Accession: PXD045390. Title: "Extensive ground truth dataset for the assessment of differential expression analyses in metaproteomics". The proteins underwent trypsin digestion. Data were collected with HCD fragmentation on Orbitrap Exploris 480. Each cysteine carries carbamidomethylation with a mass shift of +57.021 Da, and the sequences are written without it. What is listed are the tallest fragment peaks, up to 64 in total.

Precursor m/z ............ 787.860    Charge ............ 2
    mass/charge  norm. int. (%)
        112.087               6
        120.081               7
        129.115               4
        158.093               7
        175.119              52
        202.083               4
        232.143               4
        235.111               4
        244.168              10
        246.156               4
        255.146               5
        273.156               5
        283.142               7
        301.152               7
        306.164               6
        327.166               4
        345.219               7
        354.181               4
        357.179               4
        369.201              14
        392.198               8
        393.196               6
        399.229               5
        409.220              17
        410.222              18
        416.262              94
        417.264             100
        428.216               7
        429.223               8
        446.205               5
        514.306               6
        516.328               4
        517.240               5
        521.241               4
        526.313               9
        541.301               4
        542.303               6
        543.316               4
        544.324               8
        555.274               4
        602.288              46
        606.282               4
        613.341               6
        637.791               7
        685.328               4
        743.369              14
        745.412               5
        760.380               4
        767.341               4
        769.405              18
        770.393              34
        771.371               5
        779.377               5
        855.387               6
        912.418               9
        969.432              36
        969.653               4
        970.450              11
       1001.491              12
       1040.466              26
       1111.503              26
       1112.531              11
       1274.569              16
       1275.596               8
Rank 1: GGSVYAAGGGGWADHGR (confidence 0.99)
PTMs: none | Backbone bonds with an ion: 11 of 16 | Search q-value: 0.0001 | Stretches of unproven order: G1-S3, G10-W12, A13-D14
Annotation: 112.09 is immonium R-NH3, 129.12 is immonium R, 158.09 is y_1-NH3, 175.12 is y_1, 202.08 is b_3, 232.14 is y_2, 273.16 is a_4, 283.14 is b_4-H2O, 301.15 is b_4, 369.20 is y_3, 446.21 is b_5-H2O, 517.24 is b_6-H2O, 555.27 is y_5, 606.28 is b_7, 637.79 is y_13++, 855.39 is y_8, 912.42 is y_9, 969.43 is y_10, 1040.47 is y_11, 1111.50 is y_12, 1274.57 is y_13